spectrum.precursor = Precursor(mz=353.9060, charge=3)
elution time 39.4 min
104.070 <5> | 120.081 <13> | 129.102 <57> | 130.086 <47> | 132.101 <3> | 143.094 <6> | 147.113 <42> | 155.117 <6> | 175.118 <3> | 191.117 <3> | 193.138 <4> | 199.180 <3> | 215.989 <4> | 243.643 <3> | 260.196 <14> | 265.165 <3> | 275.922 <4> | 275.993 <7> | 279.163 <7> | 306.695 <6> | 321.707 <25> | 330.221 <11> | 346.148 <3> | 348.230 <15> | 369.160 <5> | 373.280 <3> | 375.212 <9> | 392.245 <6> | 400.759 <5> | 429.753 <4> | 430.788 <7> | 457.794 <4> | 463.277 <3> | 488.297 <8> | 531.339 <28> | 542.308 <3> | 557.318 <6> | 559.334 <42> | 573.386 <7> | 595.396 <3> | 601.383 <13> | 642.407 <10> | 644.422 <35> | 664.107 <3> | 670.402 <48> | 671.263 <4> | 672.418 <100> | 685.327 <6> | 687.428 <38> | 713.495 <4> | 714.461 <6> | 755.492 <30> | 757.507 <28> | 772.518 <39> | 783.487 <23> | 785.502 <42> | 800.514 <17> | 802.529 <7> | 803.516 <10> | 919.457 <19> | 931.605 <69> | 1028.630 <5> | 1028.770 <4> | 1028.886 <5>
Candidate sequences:
* KAFRALLLK [0.99]
Mods: none; Calculated mass: 1058.6964 Da; Matched intensity: 48%; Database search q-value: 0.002; Taxon: Homo sapiens
Fragment annotation:
y1 +K: 147.113
y2 +L: 260.196
y3 +L: 373.280
y6 +RAL: 713.495
y7(2+) +F: 430.788
y8 +A: 931.605
b6: 687.428
b7 +L: 800.514
b7(2+): 400.759
y1-H2O: 129.102
y1-NH3: 130.086
y8-NH3(2+): 457.794
b4-NH3(2+): 243.643
b5-NH3: 557.318
b5-NH3(2+): 279.163
b6-NH3: 670.402
b7-NH3: 783.487
b7-NH3(2+): 392.245
a7: 772.518
p-NH3(3+): 348.230
internal AFR: 375.212
internal FRAL: 488.297
immonium F: 120.081

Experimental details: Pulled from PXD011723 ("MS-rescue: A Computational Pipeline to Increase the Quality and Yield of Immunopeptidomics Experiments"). Organism(s): Homo sapiens. The analysis was done without digesting the sample with a protease. Note that the instrument was Orbitrap Fusion Lumos.